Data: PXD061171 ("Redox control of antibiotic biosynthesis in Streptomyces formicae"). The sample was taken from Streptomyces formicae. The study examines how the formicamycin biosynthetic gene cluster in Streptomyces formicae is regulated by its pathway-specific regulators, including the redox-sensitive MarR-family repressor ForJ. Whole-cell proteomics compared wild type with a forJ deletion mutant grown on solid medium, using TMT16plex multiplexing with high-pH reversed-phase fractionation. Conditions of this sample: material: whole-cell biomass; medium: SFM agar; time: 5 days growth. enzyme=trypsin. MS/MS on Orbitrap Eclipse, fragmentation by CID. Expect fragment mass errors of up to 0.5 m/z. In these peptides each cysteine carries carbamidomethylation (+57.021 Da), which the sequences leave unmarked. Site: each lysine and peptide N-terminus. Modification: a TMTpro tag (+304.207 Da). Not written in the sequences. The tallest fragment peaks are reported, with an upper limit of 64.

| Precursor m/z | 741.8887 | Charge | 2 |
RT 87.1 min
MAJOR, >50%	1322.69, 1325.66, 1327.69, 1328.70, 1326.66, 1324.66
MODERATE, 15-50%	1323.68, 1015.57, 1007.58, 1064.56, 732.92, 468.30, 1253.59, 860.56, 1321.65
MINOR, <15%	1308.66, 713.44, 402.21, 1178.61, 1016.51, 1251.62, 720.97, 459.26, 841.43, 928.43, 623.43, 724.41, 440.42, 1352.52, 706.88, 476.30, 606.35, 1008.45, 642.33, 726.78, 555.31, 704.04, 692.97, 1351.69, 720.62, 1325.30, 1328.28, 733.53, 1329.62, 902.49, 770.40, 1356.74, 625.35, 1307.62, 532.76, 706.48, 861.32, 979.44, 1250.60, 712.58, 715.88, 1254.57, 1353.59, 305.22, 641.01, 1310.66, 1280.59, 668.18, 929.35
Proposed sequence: YSSAFFGPFR
Conf.: high
Modified residues: only the fixed ones
Chemical formula: C66[13C]7H100N14[15N]2O17
Matched intensity: 33%
Backbone bonds with an ion: 8 of 9
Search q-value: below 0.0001
Residues whose order the peaks leave open: P8-F9
Labelled peaks: 1015.57 (y9), 1007.58 (b6), 1064.56 (b7), 732.92 (prec-H2O^2), 468.30 (b1), 860.56 (b5), 1308.66 (b9), 713.44 (b4), 402.21 (y3-NH3), 1016.51 (y9 M+1), 459.26 (y4-NH3), 841.43 (y7), 928.43 (y8), 623.43 (y5), 440.42 (a1), 476.30 (y4), 606.35 (y5-NH3), 1008.45 (b6 M+1), 642.33 (b3), 555.31 (b2), 770.40 (y6), 625.35 (b3-NH3), 305.22 (y2-NH3), 929.35 (y8 M+1)